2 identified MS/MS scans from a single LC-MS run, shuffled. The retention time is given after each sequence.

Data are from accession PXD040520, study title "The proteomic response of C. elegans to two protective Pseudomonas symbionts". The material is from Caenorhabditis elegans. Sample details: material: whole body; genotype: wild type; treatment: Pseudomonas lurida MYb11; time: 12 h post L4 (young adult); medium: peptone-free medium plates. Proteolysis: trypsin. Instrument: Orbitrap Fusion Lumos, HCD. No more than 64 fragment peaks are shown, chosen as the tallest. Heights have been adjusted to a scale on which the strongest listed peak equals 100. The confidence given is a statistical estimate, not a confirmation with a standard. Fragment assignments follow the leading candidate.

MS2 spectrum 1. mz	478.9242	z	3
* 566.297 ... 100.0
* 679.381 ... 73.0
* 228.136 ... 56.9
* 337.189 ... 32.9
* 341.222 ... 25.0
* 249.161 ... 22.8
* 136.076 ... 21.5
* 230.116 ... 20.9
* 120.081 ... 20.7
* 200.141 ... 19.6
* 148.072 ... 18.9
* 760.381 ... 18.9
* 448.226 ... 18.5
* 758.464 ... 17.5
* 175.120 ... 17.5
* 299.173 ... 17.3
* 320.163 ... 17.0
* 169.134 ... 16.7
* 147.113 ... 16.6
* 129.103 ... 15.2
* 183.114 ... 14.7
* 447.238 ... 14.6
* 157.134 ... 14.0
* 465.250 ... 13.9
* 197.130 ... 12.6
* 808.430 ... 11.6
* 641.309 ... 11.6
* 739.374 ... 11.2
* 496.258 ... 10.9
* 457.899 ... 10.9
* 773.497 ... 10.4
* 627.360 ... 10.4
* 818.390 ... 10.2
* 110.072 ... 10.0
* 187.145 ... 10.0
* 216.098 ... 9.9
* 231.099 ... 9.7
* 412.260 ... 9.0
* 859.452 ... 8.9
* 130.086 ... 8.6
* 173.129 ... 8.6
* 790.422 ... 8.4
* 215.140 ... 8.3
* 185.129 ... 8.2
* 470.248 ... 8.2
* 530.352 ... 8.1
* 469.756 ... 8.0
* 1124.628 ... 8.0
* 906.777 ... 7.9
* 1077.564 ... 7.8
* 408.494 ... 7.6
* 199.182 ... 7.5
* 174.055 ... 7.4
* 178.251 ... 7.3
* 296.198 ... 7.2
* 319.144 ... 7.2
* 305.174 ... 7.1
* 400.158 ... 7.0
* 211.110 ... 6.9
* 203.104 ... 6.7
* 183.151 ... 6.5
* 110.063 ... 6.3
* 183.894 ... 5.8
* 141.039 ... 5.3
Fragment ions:
m/z 129.103: y1-H2O
m/z 130.086: y1-NH3
m/z 147.113: y1
m/z 157.134: internal LA-CO
m/z 185.129: internal LA
m/z 187.145: internal IT-CO
m/z 197.130: internal IT-H2O
m/z 200.141: a2
m/z 203.104: internal TE-CO
m/z 211.110: b2-NH3
m/z 215.140: internal IT
m/z 216.098: internal NT
m/z 228.136: b2
m/z 230.116: internal TQ
m/z 231.099: internal TE
m/z 299.173: internal NLA
m/z 319.144: internal QW(kyn)
m/z 320.163: y2-NH3
m/z 337.189: y2
m/z 341.222: b3
m/z 412.260: b4
m/z 447.238: y3-H2O
m/z 448.226: y3-NH3
m/z 465.250: y3
m/z 566.297: y4
m/z 627.360: b6
m/z 679.381: y5
m/z 739.374: b7-NH3
m/z 790.422: y6-H2O
m/z 808.430: y6
Best candidate: LNLANTEITQW(kyn)K
Confidence: 90%
Other contenders: none
Retention time: 111.8 min

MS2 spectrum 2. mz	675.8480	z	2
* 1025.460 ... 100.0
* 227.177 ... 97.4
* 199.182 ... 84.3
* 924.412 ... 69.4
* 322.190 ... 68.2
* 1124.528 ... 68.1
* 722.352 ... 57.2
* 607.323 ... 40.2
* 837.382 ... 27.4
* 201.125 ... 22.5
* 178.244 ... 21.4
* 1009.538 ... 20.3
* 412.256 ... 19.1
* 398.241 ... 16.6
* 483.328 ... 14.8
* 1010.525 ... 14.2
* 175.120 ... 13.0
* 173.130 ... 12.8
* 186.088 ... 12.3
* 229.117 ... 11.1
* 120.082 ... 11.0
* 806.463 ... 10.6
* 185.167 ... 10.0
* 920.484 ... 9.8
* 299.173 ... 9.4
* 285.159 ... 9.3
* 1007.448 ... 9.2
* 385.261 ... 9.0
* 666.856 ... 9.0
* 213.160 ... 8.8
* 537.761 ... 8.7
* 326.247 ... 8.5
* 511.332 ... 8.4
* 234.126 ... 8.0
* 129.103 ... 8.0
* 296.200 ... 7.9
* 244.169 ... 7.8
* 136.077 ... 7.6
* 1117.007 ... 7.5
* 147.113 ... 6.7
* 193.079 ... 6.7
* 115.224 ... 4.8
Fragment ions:
m/z 120.082: imm F
m/z 173.130: internal VT-CO
m/z 175.120: y1
m/z 185.167: internal LV-CO
m/z 199.182: a2
m/z 201.125: internal VT
m/z 213.160: internal LV
m/z 227.177: b2
m/z 322.190: y2
m/z 326.247: b3
m/z 607.323: y5
m/z 722.352: y6
m/z 837.382: y7
m/z 924.412: y8
m/z 1007.448: y9-H2O
m/z 1025.460: y9
m/z 1124.528: y10
Best candidate: LLVTSDN(deam)GLDFR
Confidence: 99%
Other contenders: none
Retention time: 123.2 min